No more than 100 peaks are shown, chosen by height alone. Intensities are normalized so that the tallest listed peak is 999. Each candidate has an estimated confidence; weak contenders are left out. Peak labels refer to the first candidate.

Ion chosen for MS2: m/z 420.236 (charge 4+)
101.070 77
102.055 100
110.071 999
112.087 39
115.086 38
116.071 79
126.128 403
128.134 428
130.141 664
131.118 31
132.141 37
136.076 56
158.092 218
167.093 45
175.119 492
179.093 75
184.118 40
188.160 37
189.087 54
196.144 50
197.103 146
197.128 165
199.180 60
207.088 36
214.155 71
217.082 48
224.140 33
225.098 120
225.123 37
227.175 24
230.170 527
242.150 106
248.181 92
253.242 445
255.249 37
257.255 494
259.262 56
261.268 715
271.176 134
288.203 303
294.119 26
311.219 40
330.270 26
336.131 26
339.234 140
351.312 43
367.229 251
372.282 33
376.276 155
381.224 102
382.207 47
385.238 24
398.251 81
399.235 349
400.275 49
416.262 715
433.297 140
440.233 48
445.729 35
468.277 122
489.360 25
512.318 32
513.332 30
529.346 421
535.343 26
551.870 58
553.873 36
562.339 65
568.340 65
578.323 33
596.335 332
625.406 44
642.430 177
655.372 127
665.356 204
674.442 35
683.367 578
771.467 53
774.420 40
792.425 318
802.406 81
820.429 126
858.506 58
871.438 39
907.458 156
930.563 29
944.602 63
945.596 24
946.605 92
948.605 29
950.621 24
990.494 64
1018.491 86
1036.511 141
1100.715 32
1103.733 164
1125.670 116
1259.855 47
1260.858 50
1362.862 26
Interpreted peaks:
- 175.119: y1 +R
- 288.203: y2 +L
- 416.262: y3 +Q
- 529.346: y4 +I
- 642.430: y5 +L
- 771.467: y6 +E
- 858.506: y7 +S
- 367.229: b1 +(tmt)-H
- 184.118: b1²⁺
- 468.277: b2 +T
- 596.335: b3 +Q
- 683.367: b4 +S
- 820.429: b5 +H
- 907.458: b6 +S
- 158.092: y1-NH3
- 271.176: y2-NH3
- 398.251: y3-H2O
- 399.235: y3-NH3
- 512.318: y4-NH3
- 625.406: y5-NH3
- 578.323: b3-H2O
- 665.356: b4-H2O
- 1018.491: b7-H2O
- 339.234: a1
- 568.340: a3
- 655.372: a4
- 189.087: int(SE-CO)
- 197.103: int(SH-CO)
- 199.180: int(LI-CO)
- 207.088: int(SH-H2O)
- 214.155: int(IQ-CO)
- 217.082: int(SE)
- 225.098: int(SH)
- 227.175: int(LI)
- 242.150: int(IQ)
- 101.070: imm Q
- 102.055: imm E
- 110.071: imm H
- 112.087: imm R-NH3
- 230.170: cleaved tag
- 126.128: reporter ion
- 128.134: reporter ion
- 130.141: reporter ion
Match: (tmt)-HTQSHSELIQLR
Certainty: 0.99
Not ruled out: none
Molecular formula: C69[13C]4H121N22[15N]O22
Theoretical neutral mass: 1676.9161 Da
Intensity explained: 65%
From protein: Uncharacterized protein (MGAL_10B076897, A0A8B6DI09)
Protein's organism: Mytilus galloprovincialis
Observed mass: 1676.915 Da

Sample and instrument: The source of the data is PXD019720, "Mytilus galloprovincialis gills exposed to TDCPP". The sample originates from Mytilus galloprovincialis. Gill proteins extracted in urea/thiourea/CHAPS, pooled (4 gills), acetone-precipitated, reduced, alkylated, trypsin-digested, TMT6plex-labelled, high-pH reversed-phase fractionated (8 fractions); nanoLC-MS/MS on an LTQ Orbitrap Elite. Experimental condition: run type: fraction series; material: gills; mixed conditions: control, solvent control (acetone) and TDCPP 10 µg/L at 7 and 28 days; extract: high pH reversed-phase peptide fraction; fraction: fraction 7. Proteolytic enzyme: trypsin. The instrument used was LTQ Orbitrap Elite.